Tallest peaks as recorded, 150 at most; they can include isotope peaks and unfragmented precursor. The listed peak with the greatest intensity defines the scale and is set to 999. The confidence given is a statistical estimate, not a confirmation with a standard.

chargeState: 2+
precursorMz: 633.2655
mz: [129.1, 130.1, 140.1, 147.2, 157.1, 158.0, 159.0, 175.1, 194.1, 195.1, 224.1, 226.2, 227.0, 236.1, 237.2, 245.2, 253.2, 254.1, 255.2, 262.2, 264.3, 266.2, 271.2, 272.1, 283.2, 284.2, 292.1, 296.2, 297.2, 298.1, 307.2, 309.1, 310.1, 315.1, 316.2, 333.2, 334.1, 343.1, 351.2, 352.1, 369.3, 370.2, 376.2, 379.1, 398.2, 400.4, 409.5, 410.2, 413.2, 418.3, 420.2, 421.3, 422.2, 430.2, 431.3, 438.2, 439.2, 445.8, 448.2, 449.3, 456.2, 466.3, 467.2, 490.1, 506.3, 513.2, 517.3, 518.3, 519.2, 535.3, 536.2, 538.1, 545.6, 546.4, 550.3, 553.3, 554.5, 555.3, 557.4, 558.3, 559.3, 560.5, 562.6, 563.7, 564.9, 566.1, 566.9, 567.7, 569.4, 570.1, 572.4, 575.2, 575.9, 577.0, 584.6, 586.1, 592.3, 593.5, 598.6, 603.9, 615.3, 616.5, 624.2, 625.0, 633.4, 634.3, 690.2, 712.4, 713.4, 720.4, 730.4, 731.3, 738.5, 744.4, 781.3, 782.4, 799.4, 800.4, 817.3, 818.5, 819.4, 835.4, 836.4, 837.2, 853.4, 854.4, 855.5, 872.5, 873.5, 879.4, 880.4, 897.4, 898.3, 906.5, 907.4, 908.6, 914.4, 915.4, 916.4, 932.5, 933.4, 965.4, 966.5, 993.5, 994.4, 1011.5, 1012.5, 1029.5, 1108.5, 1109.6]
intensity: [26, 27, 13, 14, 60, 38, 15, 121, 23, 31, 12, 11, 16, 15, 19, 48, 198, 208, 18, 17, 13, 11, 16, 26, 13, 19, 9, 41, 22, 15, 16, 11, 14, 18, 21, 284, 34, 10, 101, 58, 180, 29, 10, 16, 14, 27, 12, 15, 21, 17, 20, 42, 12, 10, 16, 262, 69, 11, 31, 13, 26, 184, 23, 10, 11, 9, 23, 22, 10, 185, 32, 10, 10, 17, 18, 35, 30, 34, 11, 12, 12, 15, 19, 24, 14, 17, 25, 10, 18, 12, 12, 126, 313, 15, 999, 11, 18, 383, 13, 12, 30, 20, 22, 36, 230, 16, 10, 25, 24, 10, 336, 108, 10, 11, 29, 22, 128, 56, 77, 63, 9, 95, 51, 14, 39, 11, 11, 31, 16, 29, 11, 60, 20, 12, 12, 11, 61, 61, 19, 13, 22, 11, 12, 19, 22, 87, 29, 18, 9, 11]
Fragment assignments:
y1 +R: 175.1
y3 +AS: 333.2
y4 +D: 448.2
y5 +Q: 575.9
y7 +PG: 730.4
y8 +S(+79.97): 897.4
b2 +RP: 254.1
b3 +D: 369.3
b8: 933.4
y1-H2O: 157.1
y2-NH3: 245.2
y3-NH3: 316.2
y7-H2O: 712.4
y8-H3PO4: 799.4
y8-H2O: 879.4
y9-H3PO4: 914.4
y9-H2O: 994.4
y10-H3PO4: 1011.5
b3-H2O: 351.2
b4-H3PO4: 438.2
b5-H3PO4: 535.3
b8-H3PO4: 835.4
b8-H2O: 915.4
a1: 129.1
precursor-H3PO4^2: 584.6
b3 isotope: 370.2
b4-H3PO4 isotope: 439.2
y5 isotope: 577.0
y7 isotope: 731.3
b8-H3PO4 isotope: 836.4
y8-H2O isotope: 880.4
y8 isotope: 898.3
ID: RPDS(+79.97)PGQDASR
Conf.: confident
Next best: none
Calculated monoisotopic mass: 1264.5197 Da
Precursor mass error: -2.6 ppm
Matched intensity: 55%
Bond coverage: 7 of 10
Protein: APC membrane recruitment protein 2 (Amer2, Q8CCJ4)
Position in protein: 241-251
Species: Mus musculus
Residues the ladder does not order: R1-P2, P5-G6, A9-S10

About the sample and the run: Sample origin: Mus musculus. The mass spectrometer used for acquisition was Orbitrap Fusion Lumos. The fragment scans are low resolution (about ±0.5 m/z).